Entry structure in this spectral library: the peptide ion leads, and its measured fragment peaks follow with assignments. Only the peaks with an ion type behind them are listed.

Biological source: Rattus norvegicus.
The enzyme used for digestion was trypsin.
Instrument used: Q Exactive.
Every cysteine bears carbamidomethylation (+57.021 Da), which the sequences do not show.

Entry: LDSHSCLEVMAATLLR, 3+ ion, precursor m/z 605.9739
```text
175.118:35 <y_1>
187.143:100 <internal TL-CO>
201.122:13 <a_2>
215.139:34 <internal TL>
229.119:12 <b_2>
502.335:25 <y_4>
573.371:51 <y_5>
644.400:62 <y_6>
700.272:15 <b_6>
775.451:51 <y_7>
813.352:16 <b_7>
874.524:10 <y_8>
942.391:43 <b_8>
1041.470:24 <b_9>
```
Confidence: 99%

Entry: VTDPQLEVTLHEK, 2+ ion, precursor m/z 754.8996
```text
129.102:35 <y_1-H2O>
130.086:15 <y_1-NH3>
147.113:29 <y_1>
173.128:34 <a_2>
183.112:32 <b_2-H2O>
198.122:20 <internal PQ-CO>
201.122:25 <b_2>
226.119:100 <internal PQ>
251.151:83 <internal LH>
258.143:17 <y_2-H2O>
267.109:16 <internal HE>
276.152:16 <y_2>
298.140:26 <b_3-H2O>
339.200:28 <internal PQL>
413.217:59 <y_3>
468.243:17 <internal PQLE>
526.295:20 <y_4>
597.330:68 <y_10^2+>
627.348:44 <y_5>
726.406:37 <y_6>
855.458:73 <y_7>
968.531:92 <y_8>
1096.597:19 <b_10>
1193.644:58 <y_10>
```
Confidence: 99%

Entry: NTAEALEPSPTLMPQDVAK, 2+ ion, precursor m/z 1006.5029
```text
147.113:11 <y_1>
198.086:7 <b_2-H2O>
201.087:13 <internal AE>
216.097:44 <b_2>
269.123:11 <b_3-H2O>
287.134:15 <b_3>
398.165:13 <b_4-H2O>
399.151:9 <b_4-NH3>
416.174:25 <b_4>
440.212:12 <internal PQDV>
469.202:12 <b_5-H2O>
470.190:12 <b_5-NH3>
487.210:32 <b_5>
583.278:15 <b_6-NH3>
600.293:14 <b_6>
657.351:100 <y_6>
712.317:14 <b_7-NH3>
788.397:20 <y_7>
1099.563:17 <y_10>
1283.650:87 <y_12>
1412.702:12 <y_13>
1413.712:13 <y_13 isotope>
```
Confidence: 99%

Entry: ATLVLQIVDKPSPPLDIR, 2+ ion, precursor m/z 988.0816
```text
175.118:21 <y_1>
213.159:8 <internal LV>
242.149:19 <internal LQ>
268.165:55 <b_3-H2O>
286.176:31 <b_3>
288.203:100 <y_2>
341.219:11 <internal VLQ>
355.236:9 <internal LQI>
357.249:17 <a_4>
385.245:40 <b_4>
498.332:19 <b_5>
626.380:17 <b_6>
710.421:18 <y_6>
739.473:14 <b_7>
894.510:68 <y_8>
1022.598:41 <y_9>
1137.632:23 <y_10>
1236.676:27 <y_11>
1349.798:18 <y_12>
1350.790:19 <y_12 isotope>
1477.840:14 <y_13>
1590.939:11 <y_14>
```
Confidence: 99%

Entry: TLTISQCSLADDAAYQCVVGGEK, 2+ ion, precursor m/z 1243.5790
```text
129.103:17 <y_1-H2O>
147.114:16 <y_1>
187.143:56 <a_2>
215.139:62 <b_2>
216.097:17 <internal SQ>
298.175:76 <b_3-H2O>
316.186:51 <b_3>
333.180:17 <y_3>
376.128:14 <internal SQC>
390.200:100 <y_4>
411.258:25 <b_4-H2O>
489.268:55 <y_5>
588.335:21 <y_6>
748.365:43 <y_7>
859.397:14 <y_8-NH3>
876.416:30 <y_8>
1039.497:40 <y_9>
1110.539:27 <y_10>
1181.571:20 <y_11>
1296.568:21 <y_12>
1411.594:32 <y_13>
1482.655:42 <y_14>
1595.757:17 <y_15>
1682.753:16 <y_16>
```
Confidence: 99%